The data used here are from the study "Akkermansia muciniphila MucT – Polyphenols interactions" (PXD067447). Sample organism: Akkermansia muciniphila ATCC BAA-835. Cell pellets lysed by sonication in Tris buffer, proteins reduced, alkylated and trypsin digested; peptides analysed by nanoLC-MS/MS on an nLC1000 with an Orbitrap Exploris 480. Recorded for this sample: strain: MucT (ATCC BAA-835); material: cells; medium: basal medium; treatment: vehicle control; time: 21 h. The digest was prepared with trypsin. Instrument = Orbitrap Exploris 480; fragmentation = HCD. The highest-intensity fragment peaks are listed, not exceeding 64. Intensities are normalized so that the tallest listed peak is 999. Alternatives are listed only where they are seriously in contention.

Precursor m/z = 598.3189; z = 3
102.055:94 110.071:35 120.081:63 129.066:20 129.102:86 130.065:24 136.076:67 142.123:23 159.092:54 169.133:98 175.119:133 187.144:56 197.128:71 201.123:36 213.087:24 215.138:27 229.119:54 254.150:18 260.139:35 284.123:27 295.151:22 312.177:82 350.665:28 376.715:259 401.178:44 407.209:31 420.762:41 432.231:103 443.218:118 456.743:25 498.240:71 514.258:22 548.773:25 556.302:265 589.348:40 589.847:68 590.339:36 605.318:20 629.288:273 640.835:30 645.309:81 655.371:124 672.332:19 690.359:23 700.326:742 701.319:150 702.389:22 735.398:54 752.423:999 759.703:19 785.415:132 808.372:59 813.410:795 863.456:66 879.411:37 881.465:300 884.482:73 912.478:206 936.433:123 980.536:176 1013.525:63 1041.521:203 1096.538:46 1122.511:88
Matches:
- REDIDAIVEPVLMHR (prob. 99%)
Modified residues: none
Molecular formula: C77H129N23O24S
Theoretical neutral mass: 1791.9302 Da
Mass error: +2.6 ppm
Intensity explained: 79%
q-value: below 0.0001
From protein: ATPase associated with various cellular activities AAA_3 (Amuc_2119, B2UPQ0)
Residues: 295-309
Species: Akkermansia muciniphila
Measured neutral mass: 1791.935 Da
Fragment annotation: 102.055 = immonium E; 110.071 = immonium H; 169.133 = PV-CO internal; 175.119 = y1; 197.128 = PV internal; 201.123 = DI-CO internal; 229.119 = DI internal; 295.151 = y2-NH3; 312.177 = y2; 350.665 = b6++; 376.715 = y6++; 401.178 = b3; 407.209 = b7++; 432.231 = y7-H2O++; 443.218 = y3; 456.743 = b8++; 514.258 = b4; 556.302 = y4; 629.288 = b5; 655.371 = y5; 672.332 = a6; 700.326 = b6; 735.398 = y6-NH3; 752.423 = y6; 785.415 = a7; 813.410 = b7; 863.456 = y7-H2O; 881.465 = y7; 884.482 = a8; 912.478 = b8; 980.536 = y8; 1013.525 = a9; 1041.521 = b9
Apparently also in the isolation window: LTGANGGVWGAYFGEHR [z=3] - 215.138 = b2; 498.240 = y4; 645.309 = y5; 808.372 = y6; 879.411 = y7; 936.433 = y8; 1122.511 = y9